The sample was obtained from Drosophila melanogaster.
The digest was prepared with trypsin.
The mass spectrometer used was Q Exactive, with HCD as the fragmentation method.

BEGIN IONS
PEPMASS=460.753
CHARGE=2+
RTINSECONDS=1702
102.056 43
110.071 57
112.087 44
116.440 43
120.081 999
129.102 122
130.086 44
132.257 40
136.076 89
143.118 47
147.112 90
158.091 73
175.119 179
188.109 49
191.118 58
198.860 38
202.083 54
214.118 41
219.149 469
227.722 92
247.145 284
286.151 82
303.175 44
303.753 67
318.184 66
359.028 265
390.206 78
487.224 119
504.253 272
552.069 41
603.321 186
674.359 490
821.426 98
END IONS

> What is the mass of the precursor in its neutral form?
Neutral mass = 2 × (m/z − 1.00728) = 919.491 Da.

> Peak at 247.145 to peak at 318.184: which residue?
Between the peaks lies a gap of 71.039, matching alanine (A), for which the residue mass is 71.037.

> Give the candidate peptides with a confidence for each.
VFAVNSAGR
Reliability: secure

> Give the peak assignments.
y1: 175.119
y3: 303.175
y4: 390.206
y5: 504.253
y6: 603.321
y7: 674.359
y8: 821.426
b2: 247.145
b3: 318.184
y1-17: 158.091
y3-17: 286.151
y5-17: 487.224
a2: 219.149
int. NS: 202.083
int. VN: 214.118
R-17 immonium: 112.087
F immonium: 120.081

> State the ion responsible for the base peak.
m/z 120.081 corresponds to F immonium, i.e. the immonium ion of phenylalanine.

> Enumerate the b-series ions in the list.
b2 and b3.

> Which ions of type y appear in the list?
y1, y3, y4, y5, y6, y7 and y8.